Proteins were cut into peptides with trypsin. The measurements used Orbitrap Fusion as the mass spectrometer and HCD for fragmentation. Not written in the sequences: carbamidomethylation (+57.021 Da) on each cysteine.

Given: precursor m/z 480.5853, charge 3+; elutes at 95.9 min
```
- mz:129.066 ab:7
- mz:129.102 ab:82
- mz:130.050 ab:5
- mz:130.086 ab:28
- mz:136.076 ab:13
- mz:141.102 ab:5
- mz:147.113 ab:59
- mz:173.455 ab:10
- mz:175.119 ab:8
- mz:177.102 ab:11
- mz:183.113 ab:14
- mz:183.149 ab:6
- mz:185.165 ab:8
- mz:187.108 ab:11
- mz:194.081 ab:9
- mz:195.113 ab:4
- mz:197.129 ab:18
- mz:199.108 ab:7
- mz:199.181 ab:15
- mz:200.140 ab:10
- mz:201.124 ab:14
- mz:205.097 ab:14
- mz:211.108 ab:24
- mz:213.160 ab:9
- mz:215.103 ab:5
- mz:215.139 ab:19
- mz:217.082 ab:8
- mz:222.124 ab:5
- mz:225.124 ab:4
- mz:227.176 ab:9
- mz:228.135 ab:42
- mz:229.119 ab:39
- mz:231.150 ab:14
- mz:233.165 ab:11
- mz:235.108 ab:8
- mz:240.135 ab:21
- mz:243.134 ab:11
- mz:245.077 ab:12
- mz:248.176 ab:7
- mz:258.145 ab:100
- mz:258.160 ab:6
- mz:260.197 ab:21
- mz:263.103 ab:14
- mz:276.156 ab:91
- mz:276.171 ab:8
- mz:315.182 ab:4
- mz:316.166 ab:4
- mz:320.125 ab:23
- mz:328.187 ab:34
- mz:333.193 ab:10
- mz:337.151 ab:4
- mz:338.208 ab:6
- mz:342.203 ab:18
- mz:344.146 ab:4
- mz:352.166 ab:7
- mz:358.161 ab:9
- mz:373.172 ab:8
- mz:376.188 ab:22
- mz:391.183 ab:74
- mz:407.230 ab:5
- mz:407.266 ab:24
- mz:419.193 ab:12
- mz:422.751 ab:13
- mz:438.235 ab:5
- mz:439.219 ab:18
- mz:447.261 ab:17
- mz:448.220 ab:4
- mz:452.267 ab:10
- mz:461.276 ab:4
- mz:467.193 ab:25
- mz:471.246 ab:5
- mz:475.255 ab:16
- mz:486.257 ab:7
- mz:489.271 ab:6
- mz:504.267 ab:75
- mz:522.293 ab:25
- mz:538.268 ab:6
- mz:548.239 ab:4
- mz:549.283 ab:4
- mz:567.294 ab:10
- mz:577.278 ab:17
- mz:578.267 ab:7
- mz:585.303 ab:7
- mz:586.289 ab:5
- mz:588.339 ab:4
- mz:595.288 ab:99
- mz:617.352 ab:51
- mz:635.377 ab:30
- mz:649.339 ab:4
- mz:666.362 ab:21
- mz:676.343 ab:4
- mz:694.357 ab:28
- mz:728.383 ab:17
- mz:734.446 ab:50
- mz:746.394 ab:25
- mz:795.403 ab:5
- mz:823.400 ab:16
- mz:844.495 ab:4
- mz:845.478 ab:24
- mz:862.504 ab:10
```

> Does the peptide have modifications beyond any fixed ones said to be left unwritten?
Nope.

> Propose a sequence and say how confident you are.
KFGFDVEILDEK
Est. probability: 99%
Could also be: none found

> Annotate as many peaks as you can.
129.102 -> y1-H2O, 130.086 -> y1-NH3, 147.113 -> y1, 177.102 -> internal-FG-CO, 187.108 -> internal-DV-CO, 199.181 -> internal-IL-CO, 201.124 -> internal-VE-CO, 205.097 -> internal-FG, 211.108 -> internal-VE-H2O, 215.103 -> internal-DV, 215.139 -> internal-EI-CO, 217.082 -> internal-DE-CO, 225.124 -> internal-EI-H2O, 227.176 -> internal-IL, 229.119 -> internal-VE, 235.108 -> internal-FD-CO, 243.134 -> internal-EI, 245.077 -> internal-DE, 248.176 -> a2, 258.145 -> y2-H2O, 258.160 -> b2-H2O, 263.103 -> internal-FD, 276.156 -> y2, 276.171 -> b2, 315.182 -> b3-H2O, 316.166 -> b3-NH3, 320.125 -> internal-GFD, 333.193 -> b3, 342.203 -> internal-VEI, 344.146 -> internal-DVE, 352.166 -> internal-FGF, 358.161 -> internal-LDE, 373.172 -> y3-H2O, 391.183 -> y3, 419.193 -> internal-GFDV, 467.193 -> internal-FGFD, 471.246 -> internal-EILD, 486.257 -> y4-H2O, 504.267 -> y4, 567.294 -> a5, 577.278 -> b5-H2O, 578.267 -> b5-NH3, 595.288 -> b5, 617.352 -> y5, 666.362 -> a6, 676.343 -> b6-H2O, 694.357 -> b6, 728.383 -> y6-H2O, 746.394 -> y6, 795.403 -> a7, 823.400 -> b7

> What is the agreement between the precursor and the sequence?
The error is -0.2 ppm, given a calculated m/z of 480.5854.

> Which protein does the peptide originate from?
Probable cytosol aminopeptidase (pepA, Q8RHT8), residues 190 to 201.